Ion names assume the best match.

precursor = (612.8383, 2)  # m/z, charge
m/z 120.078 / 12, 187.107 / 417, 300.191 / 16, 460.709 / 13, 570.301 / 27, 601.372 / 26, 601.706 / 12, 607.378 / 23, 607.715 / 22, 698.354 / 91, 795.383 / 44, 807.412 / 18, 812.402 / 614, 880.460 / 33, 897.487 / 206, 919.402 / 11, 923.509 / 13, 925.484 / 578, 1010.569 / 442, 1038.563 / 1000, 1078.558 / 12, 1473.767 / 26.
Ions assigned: 187.107 is y2; 300.191 is y3; 570.301 is b6; 698.354 is b7; 812.402 is b8; 925.484 is b9; 1038.563 is b10; 795.383 is b8-NH3; 897.487 is a9; 1010.569 is a10
Matches:
#1 DGRGALQNIIPA | fairly high, 90%
Modified residues: none
Calculated monoisotopic mass: 1223.6622 Da
Error: -0.2 ppm
Intensity explained: 94%
Cleavages seen: 5 of 11
Source protein: Glyceraldehyde-3-phosphate dehydrogenase (GAPDH, P04406)
Position in protein: 198-209
Observed mass: 1223.662 Da
Cleavage: one end was not made by the enzyme
Stretches of unproven order: D1-L6, P11-A12

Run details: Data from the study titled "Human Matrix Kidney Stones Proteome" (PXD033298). The sample derives from Homo sapiens. Stones ground on dry ice, extracted in guanidine HCl/EDTA, FASP with trypsin digestion, C18 and SDB-RPS StageTip cleanup; nanoLC-MS/MS on Orbitrap Fusion, EasySpray C18, positive mode DDA top 20 HCD. Sample details: material: kidney matrix stone; clinical group: nephrolithiasis; extract: guanidine HCl/EDTA protein extract, tryptic digest. The protein sample was treated with trypsin for digestion. Spectrometer: Orbitrap Fusion.